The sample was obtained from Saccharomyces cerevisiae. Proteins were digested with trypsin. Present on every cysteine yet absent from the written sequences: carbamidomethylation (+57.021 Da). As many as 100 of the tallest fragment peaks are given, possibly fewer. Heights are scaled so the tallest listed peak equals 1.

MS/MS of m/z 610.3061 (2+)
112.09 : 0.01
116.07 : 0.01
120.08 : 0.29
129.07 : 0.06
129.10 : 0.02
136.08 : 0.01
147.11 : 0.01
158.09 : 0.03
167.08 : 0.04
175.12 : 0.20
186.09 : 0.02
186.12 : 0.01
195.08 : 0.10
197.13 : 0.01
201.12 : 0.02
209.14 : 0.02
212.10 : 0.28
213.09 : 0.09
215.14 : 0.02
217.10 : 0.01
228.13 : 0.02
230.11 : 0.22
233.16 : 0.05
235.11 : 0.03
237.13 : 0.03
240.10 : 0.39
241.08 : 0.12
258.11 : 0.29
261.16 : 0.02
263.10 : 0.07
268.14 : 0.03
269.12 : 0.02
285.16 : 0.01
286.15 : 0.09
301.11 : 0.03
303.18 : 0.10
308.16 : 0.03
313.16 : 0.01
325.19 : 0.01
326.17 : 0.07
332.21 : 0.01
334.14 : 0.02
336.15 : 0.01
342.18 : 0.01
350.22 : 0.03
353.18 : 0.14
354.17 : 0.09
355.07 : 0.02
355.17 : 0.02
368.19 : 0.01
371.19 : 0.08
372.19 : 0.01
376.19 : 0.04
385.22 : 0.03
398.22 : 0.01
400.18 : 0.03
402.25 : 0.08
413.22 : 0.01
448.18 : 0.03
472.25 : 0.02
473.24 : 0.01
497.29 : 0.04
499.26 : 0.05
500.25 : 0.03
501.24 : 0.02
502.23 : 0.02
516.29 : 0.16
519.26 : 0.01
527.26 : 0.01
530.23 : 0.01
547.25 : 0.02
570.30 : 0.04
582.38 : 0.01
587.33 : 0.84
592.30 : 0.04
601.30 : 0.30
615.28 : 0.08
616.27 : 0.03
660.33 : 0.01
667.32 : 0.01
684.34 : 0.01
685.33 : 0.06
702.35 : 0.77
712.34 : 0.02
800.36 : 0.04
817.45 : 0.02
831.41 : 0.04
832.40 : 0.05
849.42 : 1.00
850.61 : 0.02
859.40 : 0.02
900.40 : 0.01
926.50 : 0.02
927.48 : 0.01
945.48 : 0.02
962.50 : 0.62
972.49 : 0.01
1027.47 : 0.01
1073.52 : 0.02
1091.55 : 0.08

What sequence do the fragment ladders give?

In neutral form, the 2+ precursor at m/z 610.3061 has a mass of 1218.598 Da.

y ladder from the C-terminus, baseline water + proton = 19.018:
y1 175.12: +156.10 = R
y2 303.18: +128.06 = Q
y3 402.25: +99.07 = V
y4 516.29: +114.04 = N
y5 587.33: +71.04 = A
y6 702.35: +115.02 = D
y7 849.42: +147.07 = F
y8 962.50: +113.08 = L/I
y9 1091.55: +129.05 = E
Gap from the last y ion to MH+: 128.05 = Q

b ladder, starting at 1.007 for a proton, read from the N-terminus:
b2 258.11: +257.10 = a gap (could be A + W, or C(+57.02) + P, or E + Q, in either order)
b3 371.19: +113.08 = L/I

The sequence assigned to this spectrum is QEIFDANVQR, and its computed mass is 1218.599 Da. The ladders do not distinguish L from I.

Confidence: 99%
Annotation:
112.09 immonium R-NH3
120.08 immonium F
158.09 y1-NH3+
175.12 y1+
186.09 int(AN)
228.13 int(VQ)
230.11 a2+
233.16 int(IF-CO)
235.11 int(FD-CO)
240.10 b2-H2O+
241.08 b2-NH3+
258.11 b2+
261.16 int(IF)
263.10 int(FD)
286.15 y2-NH3+
301.11 int(DAN)
303.18 y2+
334.14 int(FDA)
353.18 b3-H2O+
354.17 b3-NH3+
371.19 b3+
376.19 int(IFD)
385.22 y3-NH3+
400.18 int(DANV)
402.25 y3+
448.18 int(FDAN)
473.24 y8-NH3++
499.26 y4-NH3+
500.25 b4-H2O+
516.29 y4+
570.30 y5-NH3+
587.33 y5+
601.30 parent-H2O++
615.28 b5-H2O+
684.34 y6-H2O+
685.33 y6-NH3+
702.35 y6+
800.36 b7-H2O+
831.41 y7-H2O+
832.40 y7-NH3+
849.42 y7+
900.40 b8-NH3+
945.48 y8-NH3+
962.50 y8+
1091.55 y9+